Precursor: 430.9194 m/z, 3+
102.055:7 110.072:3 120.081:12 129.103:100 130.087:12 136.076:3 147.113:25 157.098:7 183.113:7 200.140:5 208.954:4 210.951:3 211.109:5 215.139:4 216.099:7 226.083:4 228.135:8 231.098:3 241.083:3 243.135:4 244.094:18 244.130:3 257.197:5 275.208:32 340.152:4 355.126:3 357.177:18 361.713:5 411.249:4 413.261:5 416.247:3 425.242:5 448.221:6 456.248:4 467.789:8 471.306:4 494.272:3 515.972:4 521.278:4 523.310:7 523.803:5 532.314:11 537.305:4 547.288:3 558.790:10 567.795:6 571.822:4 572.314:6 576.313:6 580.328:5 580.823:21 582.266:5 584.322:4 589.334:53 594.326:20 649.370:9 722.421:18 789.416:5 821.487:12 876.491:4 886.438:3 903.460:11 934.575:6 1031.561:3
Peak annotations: 147.113 -> y1, 275.208 -> y2, 537.305 -> y4, 594.326 -> y5, 722.421 -> y6, 361.713 -> y6++, 821.487 -> y7, 411.249 -> y7++, 934.575 -> y8, 467.789 -> y8++, 532.314 -> y9++, 589.334 -> y10++, 228.135 -> b2, 357.177 -> b3, 129.103 -> y1-H2O, 130.087 -> y1-NH3, 257.197 -> y2-H2O, 576.313 -> y5-H2O, 523.310 -> y9-H2O++, 523.803 -> y9-NH3++, 580.328 -> y10-H2O++, 580.823 -> y10-NH3++, 211.109 -> b2-NH3, 340.152 -> b3-NH3, 200.140 -> a2, 425.242 -> p-NH3+++, 215.139 -> internal EL-CO, 216.099 -> internal NE-CO, 226.083 -> internal NE-H2O, 243.135 -> internal EL, 244.094 -> internal NE, 244.130 -> internal DK, 448.221 -> internal KGFD, 456.248 -> internal NELV, 102.055 -> imm. E, 120.081 -> imm. F
Plausible peptides:
1. INELVKGFDKK - very strong, 99%
Chemical formula: C59H99N15O17
Error: +1.6 ppm
Cleavages seen: 9 of 10
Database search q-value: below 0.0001
Measured neutral mass: 1289.736 Da
Order not shown by the fragments: F8-D9

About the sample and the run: Sample conditions: material: tempeh; extract: SDS lysate, S-Trap tryptic peptides. Peptides were produced with trypsin as the protease. Instrument and fragmentation method: Orbitrap Exploris 480, HCD.